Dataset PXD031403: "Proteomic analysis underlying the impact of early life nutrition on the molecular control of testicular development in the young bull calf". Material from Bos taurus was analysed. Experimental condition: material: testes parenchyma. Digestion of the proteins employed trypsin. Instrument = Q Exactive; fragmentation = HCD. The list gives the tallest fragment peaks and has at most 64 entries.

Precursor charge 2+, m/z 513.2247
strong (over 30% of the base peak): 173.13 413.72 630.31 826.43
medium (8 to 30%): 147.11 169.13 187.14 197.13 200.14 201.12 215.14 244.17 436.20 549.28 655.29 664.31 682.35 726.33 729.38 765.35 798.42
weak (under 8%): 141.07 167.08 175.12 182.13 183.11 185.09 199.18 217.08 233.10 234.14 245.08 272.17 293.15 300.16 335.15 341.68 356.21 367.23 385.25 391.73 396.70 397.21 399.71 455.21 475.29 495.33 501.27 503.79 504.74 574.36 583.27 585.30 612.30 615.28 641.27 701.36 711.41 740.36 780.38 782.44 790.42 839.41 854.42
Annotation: 175.12 [y1 +R], 335.15 [y2 +C[Carbamidomethyl]], 436.20 [y3 +T], 549.28 [y4 +L], 664.31 [y5 +D], 765.35 [y6 +T], 233.10 [a2]
Likeliest peptide: EMTDLTC[Carbamidomethyl]R
P(correct): 0.90
PTMs: carbamidomethylation on C7; Calculated monoisotopic mass: 1024.4318 Da; Precursor error: +3.0 ppm; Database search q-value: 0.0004; Observed mass: 1024.435 Da